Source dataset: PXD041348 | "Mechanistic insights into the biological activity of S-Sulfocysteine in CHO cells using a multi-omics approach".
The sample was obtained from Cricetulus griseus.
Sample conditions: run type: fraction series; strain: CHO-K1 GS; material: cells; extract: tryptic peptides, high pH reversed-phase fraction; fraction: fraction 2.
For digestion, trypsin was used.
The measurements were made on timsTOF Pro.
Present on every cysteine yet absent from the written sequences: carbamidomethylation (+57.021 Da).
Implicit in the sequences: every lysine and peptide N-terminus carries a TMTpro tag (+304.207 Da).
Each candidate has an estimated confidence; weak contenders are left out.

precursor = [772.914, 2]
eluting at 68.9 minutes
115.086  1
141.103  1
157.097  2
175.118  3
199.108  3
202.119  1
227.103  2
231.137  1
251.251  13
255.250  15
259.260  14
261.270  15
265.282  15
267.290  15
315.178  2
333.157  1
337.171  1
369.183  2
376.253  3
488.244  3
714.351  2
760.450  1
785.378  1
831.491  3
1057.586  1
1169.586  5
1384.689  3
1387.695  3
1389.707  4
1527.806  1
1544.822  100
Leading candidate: APSSLAPEPESR 0.90
PTMs: only the fixed ones
Molecular formula: C60[13C]7H110N16[15N]2O23
Observed mass: 1543.813 Da
Assigned peaks:
prec: 1544.822
y11: 1169.586
y1: 175.118
b1: 376.253
b6: 831.491
y4: 488.244
y6: 714.351
y7: 785.378
b8: 1057.586
b5: 760.450